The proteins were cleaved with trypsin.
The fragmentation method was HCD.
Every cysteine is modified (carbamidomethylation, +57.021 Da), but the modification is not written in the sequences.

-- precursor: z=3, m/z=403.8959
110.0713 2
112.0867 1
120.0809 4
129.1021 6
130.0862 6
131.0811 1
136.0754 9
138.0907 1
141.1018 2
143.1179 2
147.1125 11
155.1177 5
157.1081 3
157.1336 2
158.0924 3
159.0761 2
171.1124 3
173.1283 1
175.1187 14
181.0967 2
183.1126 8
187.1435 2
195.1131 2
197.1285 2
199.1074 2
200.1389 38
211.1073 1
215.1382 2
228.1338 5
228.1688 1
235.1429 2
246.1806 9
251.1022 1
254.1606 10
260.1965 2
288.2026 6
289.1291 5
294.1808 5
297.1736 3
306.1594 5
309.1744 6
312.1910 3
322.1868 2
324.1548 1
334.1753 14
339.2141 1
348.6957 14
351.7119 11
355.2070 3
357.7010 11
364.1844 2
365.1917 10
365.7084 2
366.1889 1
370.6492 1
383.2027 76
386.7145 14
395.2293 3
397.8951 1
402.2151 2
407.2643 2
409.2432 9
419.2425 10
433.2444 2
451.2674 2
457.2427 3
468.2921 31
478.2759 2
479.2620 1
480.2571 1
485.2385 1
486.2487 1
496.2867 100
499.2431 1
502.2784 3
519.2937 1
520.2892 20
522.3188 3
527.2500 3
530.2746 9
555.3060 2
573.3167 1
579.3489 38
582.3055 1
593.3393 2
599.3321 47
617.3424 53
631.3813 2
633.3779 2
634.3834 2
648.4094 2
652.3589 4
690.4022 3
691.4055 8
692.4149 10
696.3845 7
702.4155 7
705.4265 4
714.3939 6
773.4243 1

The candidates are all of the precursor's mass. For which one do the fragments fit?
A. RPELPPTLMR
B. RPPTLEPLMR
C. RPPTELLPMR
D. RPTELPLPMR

Option A, RPELPPTLMR. Totals of matched b and y ions: 13 for A, 4 for B, 3 for C and 4 for D.

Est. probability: 99%
Annotated peaks:
m/z 175.1187: y1 +R
m/z 306.1594: y2 +M
m/z 419.2425: y3 +L
m/z 520.2892: y4 +T
m/z 617.3424: y5 +P
m/z 309.1744: y5^2
m/z 714.3939: y6 +P
m/z 357.7010: y6^2
m/z 254.1606: b2 +RP
m/z 383.2027: b3 +E
m/z 496.2867: b4 +L
m/z 593.3393: b5 +P
m/z 297.1736: b5^2
m/z 157.1081: y1-H2O
m/z 158.0924: y1-NH3
m/z 289.1291: y2-NH3
m/z 402.2151: y3-NH3
m/z 502.2784: y4-H2O
m/z 599.3321: y5-H2O
m/z 696.3845: y6-H2O
m/z 348.6957: y6-H2O^2
m/z 365.1917: b3-H2O
m/z 478.2759: b4-H2O
m/z 479.2620: b4-NH3
m/z 773.4243: b7-H2O
m/z 355.2070: a3
m/z 468.2921: a4
m/z 397.8951: precursor-H2O^3
m/z 171.1124: internal PT-CO
m/z 181.0967: internal PT-H2O
m/z 187.1435: internal TL-CO
m/z 195.1131: internal PP
m/z 197.1285: internal TL-H2O
m/z 199.1074: internal PT
m/z 215.1382: internal TL
m/z 294.1808: internal PTL-H2O
m/z 312.1910: internal PTL
m/z 409.2432: internal LPPT
m/z 112.0867: imm R-NH3